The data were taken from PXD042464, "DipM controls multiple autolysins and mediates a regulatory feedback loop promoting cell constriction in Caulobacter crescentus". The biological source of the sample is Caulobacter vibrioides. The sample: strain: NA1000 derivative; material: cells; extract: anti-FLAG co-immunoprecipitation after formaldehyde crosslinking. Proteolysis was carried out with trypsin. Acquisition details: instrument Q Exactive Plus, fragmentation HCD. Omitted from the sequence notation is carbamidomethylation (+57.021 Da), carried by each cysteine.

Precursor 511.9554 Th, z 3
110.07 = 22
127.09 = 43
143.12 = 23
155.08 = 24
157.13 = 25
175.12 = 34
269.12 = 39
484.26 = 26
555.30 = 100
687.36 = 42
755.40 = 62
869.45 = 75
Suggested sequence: GPNIGLINSLATHAR - confident
Modified residues: none; Calculated mass: 1532.8423 Da; From protein: DNA-directed RNA polymerase subunit beta (rpoB, B8GZW7); Species: Caulobacter vibrioides; Neutral mass: 1532.844 Da; Peptide ends: one end was not made by the enzyme; Order not shown by the fragments: G1-P2, I4-I7, S9-L10, T12-A14
Interpreted peaks: 110.07 [imm H]; 127.09 [a2]; 155.08 [b2]; 175.12 [y1]; 269.12 [b3]; 484.26 [y4]; 555.30 [y5]; 755.40 [y7]; 869.45 [y8]